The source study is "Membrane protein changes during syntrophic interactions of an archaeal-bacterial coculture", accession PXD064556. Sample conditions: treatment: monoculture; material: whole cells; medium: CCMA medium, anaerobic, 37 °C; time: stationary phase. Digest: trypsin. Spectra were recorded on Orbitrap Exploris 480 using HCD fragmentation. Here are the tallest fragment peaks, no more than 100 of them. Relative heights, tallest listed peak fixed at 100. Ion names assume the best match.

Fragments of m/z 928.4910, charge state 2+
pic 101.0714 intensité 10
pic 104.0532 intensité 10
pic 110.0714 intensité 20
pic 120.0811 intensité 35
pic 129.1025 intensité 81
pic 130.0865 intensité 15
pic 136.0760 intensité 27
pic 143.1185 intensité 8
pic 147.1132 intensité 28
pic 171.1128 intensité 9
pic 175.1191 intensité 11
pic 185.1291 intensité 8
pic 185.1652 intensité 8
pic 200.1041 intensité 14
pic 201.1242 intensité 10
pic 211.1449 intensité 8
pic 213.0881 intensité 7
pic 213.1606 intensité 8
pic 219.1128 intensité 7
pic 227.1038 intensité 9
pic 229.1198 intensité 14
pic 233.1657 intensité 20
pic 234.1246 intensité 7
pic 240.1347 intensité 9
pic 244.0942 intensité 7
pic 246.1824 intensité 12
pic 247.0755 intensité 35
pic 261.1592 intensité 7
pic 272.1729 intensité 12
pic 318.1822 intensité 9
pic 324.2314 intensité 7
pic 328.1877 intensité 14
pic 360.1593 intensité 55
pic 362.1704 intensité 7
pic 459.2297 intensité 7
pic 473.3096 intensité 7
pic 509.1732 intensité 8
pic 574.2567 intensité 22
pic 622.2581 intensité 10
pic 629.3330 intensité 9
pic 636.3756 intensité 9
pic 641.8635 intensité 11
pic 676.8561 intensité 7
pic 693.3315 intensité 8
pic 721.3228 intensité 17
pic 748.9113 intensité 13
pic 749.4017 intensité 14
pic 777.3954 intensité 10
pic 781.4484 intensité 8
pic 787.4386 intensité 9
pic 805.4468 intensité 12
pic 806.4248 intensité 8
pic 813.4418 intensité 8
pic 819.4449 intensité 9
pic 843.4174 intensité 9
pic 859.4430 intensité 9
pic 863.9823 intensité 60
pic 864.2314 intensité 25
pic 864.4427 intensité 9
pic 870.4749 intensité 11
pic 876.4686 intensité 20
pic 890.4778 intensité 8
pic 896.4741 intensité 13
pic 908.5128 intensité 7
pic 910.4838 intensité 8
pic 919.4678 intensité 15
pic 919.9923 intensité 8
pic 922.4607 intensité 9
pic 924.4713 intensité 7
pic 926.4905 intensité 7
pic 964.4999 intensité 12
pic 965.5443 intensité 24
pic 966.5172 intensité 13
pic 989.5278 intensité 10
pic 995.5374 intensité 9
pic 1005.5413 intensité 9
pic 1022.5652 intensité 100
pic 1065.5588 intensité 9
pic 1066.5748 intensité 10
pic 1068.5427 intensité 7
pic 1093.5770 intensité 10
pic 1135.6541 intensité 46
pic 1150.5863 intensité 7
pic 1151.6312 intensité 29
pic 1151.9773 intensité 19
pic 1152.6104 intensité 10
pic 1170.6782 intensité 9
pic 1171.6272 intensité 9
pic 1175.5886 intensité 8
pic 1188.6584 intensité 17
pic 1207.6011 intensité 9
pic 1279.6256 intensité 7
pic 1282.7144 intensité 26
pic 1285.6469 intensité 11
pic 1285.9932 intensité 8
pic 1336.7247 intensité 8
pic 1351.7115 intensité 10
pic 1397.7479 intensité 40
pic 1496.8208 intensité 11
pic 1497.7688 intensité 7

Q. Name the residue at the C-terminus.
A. It is lysine (K).

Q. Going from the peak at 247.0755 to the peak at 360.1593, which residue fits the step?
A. The residue mass of leucine or isoleucine (L/I) is 113.0841, which matches the gap of 113.0838.

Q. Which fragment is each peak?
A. 147.1132 (y1), 246.1824 (y2), 473.3096 (y4), 636.3756 (y5), 908.5128 (y8), 965.5443 (y9), 1022.5652 (y10), 1135.6541 (y11), 1282.7144 (y12), 641.8635 (y12(2+)), 1397.7479 (y13), 1496.8208 (y14), 748.9113 (y14(2+)), 805.4468 (y15(2+)), 247.0755 (b2), 360.1593 (b3), 459.2297 (b4), 574.2567 (b5), 721.3228 (b6), 129.1025 (y1-H2O), 130.0865 (y1-NH3), 1005.5413 (y10-NH3), 693.3315 (a6), 143.1185 (int(LG-CO)), 171.1128 (int(LG)), 185.1652 (int(IV-CO)), 201.1242 (int(DI-CO)), 213.1606 (int(IV)), 229.1198 (int(DI)), 233.1657 (int(FL-CO)), 261.1592 (int(FL)), 318.1822 (int(FLG)), 328.1877 (int(DIV)), 362.1704 (int(VDF)), 104.0532 (M immonium), 120.0811 (F immonium), 136.0760 (Y immonium)

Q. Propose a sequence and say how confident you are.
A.
1) MDIVDFLGGGSKYNLVK - near certain, 99%

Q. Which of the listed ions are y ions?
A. y1, y2, y4, y5, y8, y9, y10, y11, y12, y13, y14 and y15.

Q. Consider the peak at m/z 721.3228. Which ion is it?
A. It is b6 at m/z 721.3228: the first 6 residues (MDIVDF), charge 1+.

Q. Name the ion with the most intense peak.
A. The peak at m/z 1022.5652 is assigned to y10, which represents the last 10 residues (GGGSKYNLVK), charge 1+.